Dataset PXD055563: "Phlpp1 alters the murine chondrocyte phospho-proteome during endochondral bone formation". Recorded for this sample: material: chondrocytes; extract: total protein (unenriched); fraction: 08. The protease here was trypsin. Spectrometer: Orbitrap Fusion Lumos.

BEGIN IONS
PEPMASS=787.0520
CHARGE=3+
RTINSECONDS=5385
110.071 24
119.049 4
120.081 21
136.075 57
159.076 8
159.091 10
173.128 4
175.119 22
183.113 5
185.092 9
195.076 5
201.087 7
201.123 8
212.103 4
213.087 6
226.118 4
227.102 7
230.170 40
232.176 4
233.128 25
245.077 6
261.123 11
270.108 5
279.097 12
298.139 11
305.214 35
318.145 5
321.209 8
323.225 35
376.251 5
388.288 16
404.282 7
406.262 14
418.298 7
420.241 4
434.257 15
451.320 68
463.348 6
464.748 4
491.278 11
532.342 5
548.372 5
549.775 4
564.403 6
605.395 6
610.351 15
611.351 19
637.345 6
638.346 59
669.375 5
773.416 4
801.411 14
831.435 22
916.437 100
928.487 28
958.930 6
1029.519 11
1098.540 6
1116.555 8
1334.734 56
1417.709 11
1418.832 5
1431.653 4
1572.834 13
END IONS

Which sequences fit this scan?
1. [TMTpro]-EGFYDLSAEDPYGC[Carbamidomethyl]K[TMTpro] (99%)

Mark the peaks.
451.32  y1 +K[TMTpro]
611.35  y2 +C[Carbamidomethyl]
831.44  y4 +YG
928.49  y5 +P
464.75  y5²⁺
434.26  b1 +[TMTpro]-E
491.28  b2 +G
638.35  b3 +F
801.41  b4 +Y
916.44  b5 +D
1029.52  b6 +L
1116.56  b7 +S
1431.65  b10 +AED
1098.54  b7-H2O
406.26  a1
610.35  a3
773.42  a4
159.08  internal SA
173.13  internal LS-CO
183.11  internal LS-H2O
185.09  internal DP-CO
201.09  internal AE
201.12  internal LS
213.09  internal DP
233.13  internal PY-CO
245.08  internal ED
261.12  internal PY
279.10  internal YD
318.15  internal PYG
120.08  F immonium
136.08  Y immonium
305.21  whole tag

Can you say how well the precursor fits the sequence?
The m/z should be 787.0518 in theory, so the error is +0.3 ppm.

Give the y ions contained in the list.
y1, y2, y4 and y5.

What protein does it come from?
Laminin subunit beta-1 (Lamb1, P02469), residues 442 to 456.